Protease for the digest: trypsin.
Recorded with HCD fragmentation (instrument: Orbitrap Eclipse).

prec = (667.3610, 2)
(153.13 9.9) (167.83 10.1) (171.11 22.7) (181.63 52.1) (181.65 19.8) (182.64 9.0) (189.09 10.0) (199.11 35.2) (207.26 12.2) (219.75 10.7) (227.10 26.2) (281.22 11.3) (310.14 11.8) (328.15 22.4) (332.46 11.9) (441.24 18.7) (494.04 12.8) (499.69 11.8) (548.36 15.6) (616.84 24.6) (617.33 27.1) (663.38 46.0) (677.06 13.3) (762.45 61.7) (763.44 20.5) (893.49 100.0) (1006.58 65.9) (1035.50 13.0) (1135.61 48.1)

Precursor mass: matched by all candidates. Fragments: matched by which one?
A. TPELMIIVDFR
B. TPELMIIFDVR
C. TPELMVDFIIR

Result: C, TPELMVDFIIR. Ion types: b and y; matched: 8 for A, 8 for B and 10 for C.

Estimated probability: 0.99
Matched peaks:
171.11	a2+
199.11	b2+
227.10	int PE
310.14	b3-H2O+
328.15	b3+
441.24	b4+
548.36	y4+
616.84	y10++
617.33	y10++ isotope
663.38	y5+
762.45	y6+
893.49	y7+
1006.58	y8+
1135.61	y9+